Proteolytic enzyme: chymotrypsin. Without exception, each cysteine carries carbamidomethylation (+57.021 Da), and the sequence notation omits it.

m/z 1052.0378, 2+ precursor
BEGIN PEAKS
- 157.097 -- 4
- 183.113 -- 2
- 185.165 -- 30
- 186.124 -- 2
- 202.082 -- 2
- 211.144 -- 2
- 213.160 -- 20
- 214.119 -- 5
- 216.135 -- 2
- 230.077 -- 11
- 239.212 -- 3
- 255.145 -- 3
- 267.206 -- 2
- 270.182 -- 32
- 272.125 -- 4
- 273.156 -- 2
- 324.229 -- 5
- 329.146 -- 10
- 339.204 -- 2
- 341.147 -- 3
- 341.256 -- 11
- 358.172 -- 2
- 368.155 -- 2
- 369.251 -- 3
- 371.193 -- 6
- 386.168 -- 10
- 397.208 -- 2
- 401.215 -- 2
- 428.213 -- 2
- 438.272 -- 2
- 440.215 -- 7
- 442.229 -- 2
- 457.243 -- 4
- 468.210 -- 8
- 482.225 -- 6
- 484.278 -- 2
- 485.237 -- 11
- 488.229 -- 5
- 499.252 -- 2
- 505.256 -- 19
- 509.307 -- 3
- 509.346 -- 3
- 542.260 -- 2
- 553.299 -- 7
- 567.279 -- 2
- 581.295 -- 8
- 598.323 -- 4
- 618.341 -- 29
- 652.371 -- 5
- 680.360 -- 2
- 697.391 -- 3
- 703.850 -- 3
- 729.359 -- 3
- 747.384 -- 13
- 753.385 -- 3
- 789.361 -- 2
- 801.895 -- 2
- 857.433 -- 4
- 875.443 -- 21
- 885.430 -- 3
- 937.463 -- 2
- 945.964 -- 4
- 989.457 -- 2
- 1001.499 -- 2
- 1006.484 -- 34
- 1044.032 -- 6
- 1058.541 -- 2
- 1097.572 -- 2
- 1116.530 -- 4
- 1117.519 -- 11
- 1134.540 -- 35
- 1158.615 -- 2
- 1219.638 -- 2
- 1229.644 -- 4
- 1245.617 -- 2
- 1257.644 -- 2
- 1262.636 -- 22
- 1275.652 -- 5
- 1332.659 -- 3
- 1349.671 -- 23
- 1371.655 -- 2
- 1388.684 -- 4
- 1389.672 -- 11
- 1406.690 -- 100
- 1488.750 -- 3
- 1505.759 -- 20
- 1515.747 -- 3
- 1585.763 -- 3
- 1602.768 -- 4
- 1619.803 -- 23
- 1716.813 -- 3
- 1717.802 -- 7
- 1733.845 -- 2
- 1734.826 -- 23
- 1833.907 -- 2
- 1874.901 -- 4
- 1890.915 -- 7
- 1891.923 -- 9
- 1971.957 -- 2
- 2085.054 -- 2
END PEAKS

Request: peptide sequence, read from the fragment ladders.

Precursor at m/z 1052.0378 and 2+, hence neutral mass 2102.061 Da.

From a start of water plus a proton (19.018), the y ions read from the C-terminal end:
y ion 505.256: +486.238 = an open gap
y ion 618.341: +113.085 = L/I
y ion 747.384: +129.043 = E
y ion 875.443: +128.059 = Q
y ion 1006.484: +131.041 = M
y ion 1134.540: +128.056 = Q
y ion 1262.636: +128.096 = K
y ion 1349.671: +87.035 = S
y ion 1406.690: +57.019 = G
y ion 1505.759: +99.069 = V
y ion 1619.803: +114.044 = N
y ion 1734.826: +115.023 = D
y ion 1833.907: +99.081 = V
y ion 1890.915: +57.008 = G
From the final y ion to the full peptide (MH+): 212.15 = perhaps L/I + V (order unknown)

b ions, from the N-terminus, starting at a proton (1.007):
b2 213.160: +212.153 = perhaps L/I + V (order unknown)
b3 270.182: +57.022 = G
b4 369.251: +99.069 = V
b5 484.278: +115.027 = D
b6 598.323: +114.045 = N
b7 697.391: +99.068 = V

Result: [gap 212.153]GVDNVGSKQMQEL[gap 486.238], incomplete where a mass is shown. Read L as L or I.

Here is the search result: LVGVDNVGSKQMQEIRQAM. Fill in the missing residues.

212.153 = LV (calculated 212.152)
486.238 = RQAM (calculated 486.237)
The whole peptide comes to 2102.061 Da, against 2102.061 measured.

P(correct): 0.99
Annotated peaks: 157.10 is int. VG; 185.17 is a2; 186.12 is int. NV-CO; 202.08 is int. DN-CO; 213.16 is b2; 214.12 is int. NV; 216.14 is int. SK; 230.08 is int. DN; 255.15 is int. GSK-H2O; 270.18 is b3; 272.13 is int. GVD; 273.16 is int. GSK; 329.15 is int. VDN; 341.26 is a4; 358.17 is int. NVGS; 369.25 is b4; 371.19 is int. QEI; 386.17 is int. GVDN; 401.22 is int. GSKQ; 428.21 is int. VDNV; 484.28 is b5; 488.23 is y4-NH3; 505.26 is y4; 581.30 is b6-NH3; 598.32 is b6; 618.34 is y5; 680.36 is b7-NH3; 697.39 is b7; 703.85 is y12++; 747.38 is y6; 753.39 is y13++; 801.90 is y14-NH3++; 857.43 is y7-H2O; 875.44 is y7; 945.96 is y17++; 989.46 is y8-NH3; 1006.48 is y8; 1116.53 is y9-H2O; 1117.52 is y9-NH3; 1134.54 is y9; 1245.62 is y10-NH3; 1262.64 is y10; 1349.67 is y11; 1388.68 is y12-H2O; 1389.67 is y12-NH3; 1406.69 is y12; 1505.76 is y13; 1602.77 is y14-NH3; 1619.80 is y14; 1716.81 is y15-H2O; 1717.80 is y15-NH3; 1734.83 is y15; 1833.91 is y16; 1890.92 is y17; 1891.92 is y17 iso1